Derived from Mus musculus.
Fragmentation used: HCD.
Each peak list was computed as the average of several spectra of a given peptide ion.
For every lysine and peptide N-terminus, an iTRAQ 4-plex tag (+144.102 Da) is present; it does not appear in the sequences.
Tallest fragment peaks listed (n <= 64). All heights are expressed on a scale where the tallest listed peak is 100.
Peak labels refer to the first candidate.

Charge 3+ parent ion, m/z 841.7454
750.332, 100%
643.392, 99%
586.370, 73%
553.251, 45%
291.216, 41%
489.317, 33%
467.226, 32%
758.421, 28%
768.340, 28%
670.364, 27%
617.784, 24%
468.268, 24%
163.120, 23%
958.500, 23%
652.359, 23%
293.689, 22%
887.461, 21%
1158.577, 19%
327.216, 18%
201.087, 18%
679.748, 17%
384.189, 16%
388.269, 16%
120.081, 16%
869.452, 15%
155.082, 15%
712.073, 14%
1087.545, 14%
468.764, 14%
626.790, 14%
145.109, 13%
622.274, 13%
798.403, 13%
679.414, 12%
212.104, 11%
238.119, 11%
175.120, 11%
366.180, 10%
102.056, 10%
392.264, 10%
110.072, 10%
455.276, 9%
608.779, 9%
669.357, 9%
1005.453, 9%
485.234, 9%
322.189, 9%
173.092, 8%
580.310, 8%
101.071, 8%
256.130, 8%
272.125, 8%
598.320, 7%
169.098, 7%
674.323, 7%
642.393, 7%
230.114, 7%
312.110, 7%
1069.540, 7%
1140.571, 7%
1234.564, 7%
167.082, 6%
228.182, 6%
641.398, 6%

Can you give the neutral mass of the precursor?
2522.214 Da [(m/z − 1.00728) × 3].

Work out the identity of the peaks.
y1+	291.216
y2+	392.264
y3+	489.317
y4+	586.370
y4++	293.689
y5+	643.392
y6+	758.421
y7+	887.461
y8+	958.500
y9+	1087.545
y10+	1158.577
b1+	312.110
b3+	553.251
b5+	768.340
y7-H2O+	869.452
y9-H2O+	1069.540
y10-H2O+	1140.571
b2-H3PO4+	327.216
b3-H3PO4+	455.276
b4-H2O+	622.274
b5-H3PO4+	670.364
b5-H2O+	750.332
b8-H2O+	1005.453
b10-H2O+	1234.564
int(PG)	155.082
int(AE-CO)	173.092
int(AE)	201.087
int(TQ-H2O)	212.104
int(TQ)	230.114
int(PGT-H2O)	238.119
int(PGT)	256.130
int(AEA)	272.125
int(QPGT)	384.189
int(PGTQT)	485.234
int(PGTQTL)	598.320
Q immonium	101.071
E immonium	102.056
intact tag	145.109

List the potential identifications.
S[Phospho]LQSQPGTQTLAEAEDGPPTK (prob. 99%)

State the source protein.
Target of EGR1 protein 1 (Toe1, Q9D2E2), residues 349 to 369.

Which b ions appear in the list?
b1, b3 and b5.

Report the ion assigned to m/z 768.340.
m/z 768.340 is b5+: the first 5 residues (SLQSQ), charge 1+.